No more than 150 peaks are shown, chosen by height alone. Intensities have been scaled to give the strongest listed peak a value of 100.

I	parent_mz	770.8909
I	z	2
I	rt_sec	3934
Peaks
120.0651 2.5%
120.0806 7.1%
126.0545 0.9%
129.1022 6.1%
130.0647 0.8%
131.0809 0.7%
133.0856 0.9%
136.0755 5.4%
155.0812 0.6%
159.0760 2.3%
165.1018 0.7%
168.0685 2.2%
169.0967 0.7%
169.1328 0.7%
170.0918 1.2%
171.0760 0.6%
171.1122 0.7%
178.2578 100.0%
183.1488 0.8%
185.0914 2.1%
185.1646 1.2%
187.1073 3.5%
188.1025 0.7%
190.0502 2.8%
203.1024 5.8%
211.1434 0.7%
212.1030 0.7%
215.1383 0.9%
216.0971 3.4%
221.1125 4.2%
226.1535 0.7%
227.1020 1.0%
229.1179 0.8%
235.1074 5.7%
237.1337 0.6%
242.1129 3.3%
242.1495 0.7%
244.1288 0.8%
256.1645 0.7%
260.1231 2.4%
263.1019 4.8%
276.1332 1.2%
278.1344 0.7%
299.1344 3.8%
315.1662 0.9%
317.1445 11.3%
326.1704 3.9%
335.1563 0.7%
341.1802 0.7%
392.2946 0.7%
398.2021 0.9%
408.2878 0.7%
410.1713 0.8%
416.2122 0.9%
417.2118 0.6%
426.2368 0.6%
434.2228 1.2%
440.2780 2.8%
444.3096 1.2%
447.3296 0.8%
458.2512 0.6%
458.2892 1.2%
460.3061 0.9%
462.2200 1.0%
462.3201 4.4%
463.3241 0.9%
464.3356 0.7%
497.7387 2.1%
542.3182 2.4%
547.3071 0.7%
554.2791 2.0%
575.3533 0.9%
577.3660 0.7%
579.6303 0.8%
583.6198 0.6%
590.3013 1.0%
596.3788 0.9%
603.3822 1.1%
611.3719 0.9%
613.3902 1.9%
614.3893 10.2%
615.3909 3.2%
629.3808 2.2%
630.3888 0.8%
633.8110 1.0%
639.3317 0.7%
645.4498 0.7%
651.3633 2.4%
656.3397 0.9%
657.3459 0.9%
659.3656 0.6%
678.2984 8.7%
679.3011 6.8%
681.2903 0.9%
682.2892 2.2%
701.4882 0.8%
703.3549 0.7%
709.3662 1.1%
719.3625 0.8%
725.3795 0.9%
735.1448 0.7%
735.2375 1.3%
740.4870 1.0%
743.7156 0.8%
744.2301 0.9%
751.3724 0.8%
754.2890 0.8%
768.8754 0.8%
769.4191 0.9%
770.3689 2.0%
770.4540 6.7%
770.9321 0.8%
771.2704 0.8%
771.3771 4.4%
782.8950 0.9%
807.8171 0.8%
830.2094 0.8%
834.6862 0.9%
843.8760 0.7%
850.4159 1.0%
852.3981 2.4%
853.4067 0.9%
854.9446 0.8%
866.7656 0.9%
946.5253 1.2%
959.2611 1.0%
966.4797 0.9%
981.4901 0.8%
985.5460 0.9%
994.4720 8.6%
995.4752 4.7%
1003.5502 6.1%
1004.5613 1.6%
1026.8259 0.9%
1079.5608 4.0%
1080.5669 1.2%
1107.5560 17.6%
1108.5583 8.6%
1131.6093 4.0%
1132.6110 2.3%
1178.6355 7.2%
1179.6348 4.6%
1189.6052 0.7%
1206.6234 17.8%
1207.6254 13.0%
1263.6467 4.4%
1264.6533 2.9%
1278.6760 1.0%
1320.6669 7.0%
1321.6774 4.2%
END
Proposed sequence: DFFQGTRAALVGGTT, probability 99%
Molecular formula: C68H105N19O22
Intensity explained: 42%
Protein match: Dihydropyrimidinase-related protein 1 (CRMP1, Q14194)
Neutral mass: 1539.767 Da
Residues whose order the peaks leave open: D1-F2, T6-R7
Matched peaks:
y1 120.0651
imm. F 120.0806
y2-18 203.1024
internal GGT 216.0971
y2 221.1125
a2 235.1074
internal AAL 256.1645
y3-18 260.1231
b2 263.1019
y3 278.1344
internal VGGT 315.1662
y4-18 317.1445
y4 335.1563
b3 410.1713
y5-18 416.2122
y5 434.2228
b8(2+) 462.2200
b9(2+) 497.7387
y6 547.3071
b10(2+) 554.2791
b7 852.3981
b7 isotope 853.4067
y10 946.5253
a9 966.4797
y11-18 985.5460
b9 994.4720
b9 isotope 995.4752
y11 1003.5502
y11 isotope 1004.5613
a10 1079.5608
a10 isotope 1080.5669
b10 1107.5560
b10 isotope 1108.5583
y12 1131.6093
y12 isotope 1132.6110
a11 1178.6355
a11 isotope 1179.6348
b11-17 1189.6052
b11 1206.6234
b11 isotope 1207.6254
b12 1263.6467
b12 isotope 1264.6533
y13 1278.6760
b13 1320.6669
b13 isotope 1321.6774

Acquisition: The sample under study is from Homo sapiens. Sample details: material: brain tumor tissue; clinical group: medulloblastoma; extract: HLA class II immunoprecipitation (Tü39 and L243). Protease digestion: not performed. Fragmentation: HCD; instrument: Orbitrap Fusion Lumos.